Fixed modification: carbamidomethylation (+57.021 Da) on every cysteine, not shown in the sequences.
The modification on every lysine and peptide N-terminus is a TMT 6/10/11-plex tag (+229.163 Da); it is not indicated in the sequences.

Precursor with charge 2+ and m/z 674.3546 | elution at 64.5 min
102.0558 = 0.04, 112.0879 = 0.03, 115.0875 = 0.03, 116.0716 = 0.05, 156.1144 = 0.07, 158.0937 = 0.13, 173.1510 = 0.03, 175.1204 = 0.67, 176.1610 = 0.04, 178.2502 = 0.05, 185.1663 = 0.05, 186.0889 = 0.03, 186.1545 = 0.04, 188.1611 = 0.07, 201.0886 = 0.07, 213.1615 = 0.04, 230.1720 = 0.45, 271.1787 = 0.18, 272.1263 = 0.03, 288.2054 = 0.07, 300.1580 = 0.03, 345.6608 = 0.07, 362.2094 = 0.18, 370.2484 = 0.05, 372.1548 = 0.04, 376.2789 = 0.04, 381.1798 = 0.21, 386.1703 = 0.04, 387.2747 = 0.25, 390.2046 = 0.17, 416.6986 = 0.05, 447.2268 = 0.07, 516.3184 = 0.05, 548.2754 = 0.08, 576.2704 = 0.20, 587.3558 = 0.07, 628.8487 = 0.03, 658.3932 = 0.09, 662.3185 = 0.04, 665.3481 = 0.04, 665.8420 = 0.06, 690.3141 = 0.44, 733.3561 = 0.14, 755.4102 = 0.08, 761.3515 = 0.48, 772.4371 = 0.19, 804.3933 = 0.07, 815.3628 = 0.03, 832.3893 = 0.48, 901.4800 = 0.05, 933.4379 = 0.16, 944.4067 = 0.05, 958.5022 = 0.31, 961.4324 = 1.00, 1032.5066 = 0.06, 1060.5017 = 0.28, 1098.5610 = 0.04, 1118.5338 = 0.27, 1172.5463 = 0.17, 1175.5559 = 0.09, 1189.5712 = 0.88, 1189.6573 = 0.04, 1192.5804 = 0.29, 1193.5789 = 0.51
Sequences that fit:
1) CGENAAEVLR, 0.99
Modifications: only the fixed ones
Monoisotopic mass: 1346.6815 Da
Mass error: +9.7 ppm
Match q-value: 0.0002
From protein: Dinitrogenase iron-molybdenum cofactor biosynthesis protein (Dhaf_1982, B8FRA7)
Position in protein: 71-80
Organism: Desulfitobacterium hafniense
Order taken from the database: none
Marked peaks: 961.4324 [b7], 175.1204 [y1], 832.3893 [b6], 761.3515 [b5], 230.1720 [intact tag], 690.3141 [b4], 958.5022 [y9], 1060.5017 [b8], 387.2747 [y3], 576.2704 [b3], 772.4371 [y7], 362.2094 [a1], 271.1787 [y2-NH3], 390.2046 [b1], 933.4379 [a7], 733.3561 [a5], 158.0937 [y1-NH3], 658.3932 [y6], 548.2754 [a3], 755.4102 [y7-NH3], 288.2054 [y2], 587.3558 [y5], 447.2268 [b2], 201.0886 [internal AE], 804.3933 [a6], 1032.5066 [a8], 665.8420 [p-NH3 2+], 944.4067 [b7-NH3], 516.3184 [y4], 185.1663 [internal VL-CO], 901.4800 [y8], 370.2484 [y3-NH3], 386.1703 [internal ENAA], 102.0558 [Imm-E], 665.3481 [p-H2O 2+], 662.3185 [a4], 372.1548 [internal GENA], 213.1615 [internal VL], 272.1263 [internal AAE], 815.3628 [b6-NH3], 112.0879 [Imm-R-NH3], 186.0889 [internal NA], 300.1580 [internal AEV]

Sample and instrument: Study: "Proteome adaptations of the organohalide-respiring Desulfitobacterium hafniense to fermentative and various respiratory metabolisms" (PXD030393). Source species: Desulfitobacterium hafniense DCB-2. Experimental condition: strain: DCB-2; material: cells; extract: OFF-Gel peptide fraction; fraction: 01. Protein digestion was performed with trypsin. Which instrument and fragmentation? Orbitrap Fusion Lumos and HCD.